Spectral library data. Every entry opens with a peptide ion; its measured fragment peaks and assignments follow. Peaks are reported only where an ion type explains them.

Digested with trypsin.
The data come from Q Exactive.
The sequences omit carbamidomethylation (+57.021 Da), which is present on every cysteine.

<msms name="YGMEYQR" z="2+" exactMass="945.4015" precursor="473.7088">
<peakList>
<pt peak_mz="104.053" height="229" annotation="imm. M"/>
<pt peak_mz="112.087" height="33" annotation="imm. R-NH3"/>
<pt peak_mz="136.076" height="999" annotation="imm. Y"/>
<pt peak_mz="175.119" height="308" annotation="y1"/>
<pt peak_mz="193.097" height="37" annotation="a2"/>
<pt peak_mz="221.092" height="48" annotation="b2"/>
<pt peak_mz="261.090" height="24" annotation="internal ME"/>
<pt peak_mz="286.150" height="55" annotation="y2-NH3"/>
<pt peak_mz="303.177" height="48" annotation="y2"/>
<pt peak_mz="318.112" height="43" annotation="internal GME"/>
<pt peak_mz="449.216" height="21" annotation="y3-NH3"/>
<pt peak_mz="466.238" height="103" annotation="y3"/>
<pt peak_mz="595.280" height="130" annotation="y4"/>
<pt peak_mz="726.323" height="49" annotation="y5"/>
<pt peak_mz="783.345" height="402" annotation="y6"/>
</peakList>
</msms>
Probability: 0.99

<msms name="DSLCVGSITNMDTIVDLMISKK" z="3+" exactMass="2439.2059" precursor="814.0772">
<peakList>
<pt peak_mz="104.054" height="198" annotation="imm. M"/>
<pt peak_mz="129.103" height="720" annotation="y1-H2O"/>
<pt peak_mz="130.086" height="61" annotation="y1-NH3"/>
<pt peak_mz="133.043" height="741" annotation="imm. C(cam)"/>
<pt peak_mz="145.060" height="59" annotation="internal GS"/>
<pt peak_mz="147.113" height="247" annotation="y1"/>
<pt peak_mz="173.128" height="245" annotation="internal SL-CO"/>
<pt peak_mz="175.072" height="272" annotation="a2"/>
<pt peak_mz="183.113" height="68" annotation="internal SL-H2O"/>
<pt peak_mz="185.056" height="154" annotation="b2-H2O"/>
<pt peak_mz="187.144" height="144" annotation="internal IT-CO"/>
<pt peak_mz="201.123" height="197" annotation="internal SL"/>
<pt peak_mz="203.067" height="619" annotation="b2"/>
<pt peak_mz="215.139" height="180" annotation="internal IT"/>
<pt peak_mz="216.099" height="291" annotation="internal TN"/>
<pt peak_mz="226.119" height="66" annotation="internal VGS-H2O"/>
<pt peak_mz="229.118" height="102" annotation="internal DL"/>
<pt peak_mz="232.112" height="620" annotation="internal CV-CO"/>
<pt peak_mz="244.129" height="150" annotation="internal VGS"/>
<pt peak_mz="246.091" height="74" annotation="internal NM"/>
<pt peak_mz="260.107" height="296" annotation="internal CV"/>
<pt peak_mz="274.122" height="148" annotation="internal LC"/>
<pt peak_mz="275.208" height="166" annotation="y2"/>
<pt peak_mz="298.140" height="999" annotation="b3-H2O"/>
<pt peak_mz="316.150" height="269" annotation="b3"/>
<pt peak_mz="317.126" height="115" annotation="internal CVG"/>
<pt peak_mz="328.187" height="252" annotation="internal IVD"/>
<pt peak_mz="329.220" height="87" annotation="internal ISK"/>
<pt peak_mz="359.192" height="140" annotation="internal GSIT"/>
<pt peak_mz="360.158" height="118" annotation="internal DLM"/>
<pt peak_mz="362.240" height="567" annotation="y3"/>
<pt peak_mz="462.164" height="166" annotation="internal TNMD"/>
<pt peak_mz="475.324" height="377" annotation="y4"/>
<pt peak_mz="476.178" height="101" annotation="b4"/>
<pt peak_mz="606.363" height="275" annotation="y5"/>
<pt peak_mz="719.445" height="444" annotation="y6"/>
<pt peak_mz="834.475" height="505" annotation="y7"/>
<pt peak_mz="933.547" height="678" annotation="y8"/>
<pt peak_mz="1046.620" height="251" annotation="y9"/>
<pt peak_mz="1147.675" height="314" annotation="y10"/>
<pt peak_mz="1262.711" height="369" annotation="y11"/>
<pt peak_mz="1393.735" height="229" annotation="y12"/>
<pt peak_mz="1507.769" height="210" annotation="y13"/>
<pt peak_mz="1608.815" height="226" annotation="y14"/>
</peakList>
</msms>
Probability: 0.99